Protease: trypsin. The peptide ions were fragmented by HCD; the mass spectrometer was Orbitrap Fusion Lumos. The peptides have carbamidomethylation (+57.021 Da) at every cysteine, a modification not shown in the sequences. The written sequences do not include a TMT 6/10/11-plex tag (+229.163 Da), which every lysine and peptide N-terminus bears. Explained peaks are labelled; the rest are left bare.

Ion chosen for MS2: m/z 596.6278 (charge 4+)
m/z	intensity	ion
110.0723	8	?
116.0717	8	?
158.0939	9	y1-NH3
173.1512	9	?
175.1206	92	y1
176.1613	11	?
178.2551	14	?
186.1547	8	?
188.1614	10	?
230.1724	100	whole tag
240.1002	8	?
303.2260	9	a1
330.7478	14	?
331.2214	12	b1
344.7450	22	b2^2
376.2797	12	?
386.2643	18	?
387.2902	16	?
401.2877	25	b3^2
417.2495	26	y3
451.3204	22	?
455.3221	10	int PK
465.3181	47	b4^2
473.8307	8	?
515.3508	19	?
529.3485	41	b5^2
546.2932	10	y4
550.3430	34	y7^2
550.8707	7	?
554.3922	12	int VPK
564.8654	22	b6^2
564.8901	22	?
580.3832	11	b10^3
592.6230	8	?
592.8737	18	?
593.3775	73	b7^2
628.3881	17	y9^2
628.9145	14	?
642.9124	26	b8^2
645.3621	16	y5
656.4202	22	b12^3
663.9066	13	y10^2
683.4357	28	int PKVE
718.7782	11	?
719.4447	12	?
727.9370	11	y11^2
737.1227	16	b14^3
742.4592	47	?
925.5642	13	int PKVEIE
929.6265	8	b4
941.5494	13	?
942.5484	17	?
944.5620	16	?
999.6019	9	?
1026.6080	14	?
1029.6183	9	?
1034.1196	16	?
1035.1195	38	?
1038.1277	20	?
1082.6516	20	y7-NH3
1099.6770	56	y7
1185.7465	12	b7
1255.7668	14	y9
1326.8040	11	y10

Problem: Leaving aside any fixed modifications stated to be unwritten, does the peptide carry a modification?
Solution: No, none.

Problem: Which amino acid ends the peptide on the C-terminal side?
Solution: Arginine, i.e. R.

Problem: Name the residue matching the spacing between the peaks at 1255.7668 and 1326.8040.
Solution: Measured gap 71.0372 versus residue mass 71.0371: a match to alanine (A).

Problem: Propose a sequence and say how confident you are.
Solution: TKLQQAGVPKVEIER (0.99)

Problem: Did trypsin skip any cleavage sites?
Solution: No cut occurred after K2 and K10, so the count is 2.

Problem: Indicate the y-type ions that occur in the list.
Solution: y1, y3, y4, y5, y7, y9, y10 and y11.

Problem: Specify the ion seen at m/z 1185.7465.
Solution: That peak, m/z 1185.7465, is b7: the first 7 residues (TKLQQAG), charge 1+.

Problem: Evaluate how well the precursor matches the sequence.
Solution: Calculation gives m/z 596.6215, hence an error of +10.6 ppm.